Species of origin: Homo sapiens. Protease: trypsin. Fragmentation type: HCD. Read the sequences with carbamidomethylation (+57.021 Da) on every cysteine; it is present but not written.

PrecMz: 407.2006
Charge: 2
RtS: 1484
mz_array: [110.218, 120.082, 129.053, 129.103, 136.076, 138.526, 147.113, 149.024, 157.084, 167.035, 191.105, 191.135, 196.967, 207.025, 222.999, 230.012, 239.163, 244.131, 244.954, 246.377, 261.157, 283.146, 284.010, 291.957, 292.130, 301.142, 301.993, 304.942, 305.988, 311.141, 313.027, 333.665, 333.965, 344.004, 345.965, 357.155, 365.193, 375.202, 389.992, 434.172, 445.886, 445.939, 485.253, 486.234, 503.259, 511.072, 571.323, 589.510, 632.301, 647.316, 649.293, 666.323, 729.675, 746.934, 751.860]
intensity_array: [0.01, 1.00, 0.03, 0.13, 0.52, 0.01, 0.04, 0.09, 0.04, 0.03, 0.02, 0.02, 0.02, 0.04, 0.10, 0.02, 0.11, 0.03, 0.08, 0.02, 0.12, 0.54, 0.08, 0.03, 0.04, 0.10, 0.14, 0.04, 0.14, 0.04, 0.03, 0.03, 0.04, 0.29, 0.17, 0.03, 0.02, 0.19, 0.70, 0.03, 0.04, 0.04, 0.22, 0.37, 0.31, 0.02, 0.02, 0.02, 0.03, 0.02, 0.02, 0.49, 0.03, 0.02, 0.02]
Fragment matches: 147.113 (y(1) +K), 261.157 (y(2) +N), 375.202 (y(3) +N), 503.259 (y(4) +Q), 666.323 (y(5) +Y), 333.665 (y(5)^2), 311.141 (b(2) +FY), 129.103 (y(1)-18), 244.131 (y(2)-17), 485.253 (y(4)-18), 486.234 (y(4)-17), 649.293 (y(5)-17), 283.146 (a(2)), 292.130 (int(YQ)), 357.155 (int(QNN)), 120.082 (immonium F), 136.076 (immonium Y)
Leading candidate: FYQNNK (very high)
Modifications: none | Molecular formula: C37H52N10O11 | Calculated mass: 812.3817 Da | Bonds covered: 5 of 5 | Protein match: Eukaryotic translation initiation factor 3 subunit M (EIF3M, Q7L2H7) | Location: 255-260 | Taxon: Homo sapiens | Neutral mass: 812.387 Da